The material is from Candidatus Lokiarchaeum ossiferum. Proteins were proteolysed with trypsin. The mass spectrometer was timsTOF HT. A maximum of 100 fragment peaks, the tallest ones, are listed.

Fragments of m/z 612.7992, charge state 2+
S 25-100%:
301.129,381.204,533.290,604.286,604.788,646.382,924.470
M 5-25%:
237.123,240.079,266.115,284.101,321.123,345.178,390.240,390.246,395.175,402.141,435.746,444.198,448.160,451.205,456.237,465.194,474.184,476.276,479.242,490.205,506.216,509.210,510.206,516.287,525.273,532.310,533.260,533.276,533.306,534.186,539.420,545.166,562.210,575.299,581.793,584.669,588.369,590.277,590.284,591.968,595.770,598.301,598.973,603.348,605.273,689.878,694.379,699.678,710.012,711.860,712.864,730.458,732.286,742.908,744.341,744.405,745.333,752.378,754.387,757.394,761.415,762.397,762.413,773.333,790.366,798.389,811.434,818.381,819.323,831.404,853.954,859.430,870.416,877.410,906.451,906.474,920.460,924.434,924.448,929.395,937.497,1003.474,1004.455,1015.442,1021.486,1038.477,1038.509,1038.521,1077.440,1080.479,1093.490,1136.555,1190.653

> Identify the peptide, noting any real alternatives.
#1 WNYDLGSIEK: almost certain

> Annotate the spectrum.
284.101 is b2-NH3, 301.129 is b2, 381.204 is y7++, 476.276 is y4, 533.290 is y5, 604.286 is p-NH3++, 604.788 is p-NH3++ isotope, 646.382 is y6, 732.286 is b6-NH3, 761.415 is y7, 819.323 is b7-NH3, 906.451 is y8-H2O, 924.470 is y8, 1021.486 is y9-NH3, 1038.509 is y9

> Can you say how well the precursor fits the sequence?
The deviation from the calculated m/z of 612.7984 is +1.3 ppm.

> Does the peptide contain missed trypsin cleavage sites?
No.

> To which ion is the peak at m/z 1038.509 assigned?
m/z 1038.509 is due to y9, that is, the last 9 residues (NYDLGSIEK), charge 1+.

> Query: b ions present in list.
b2.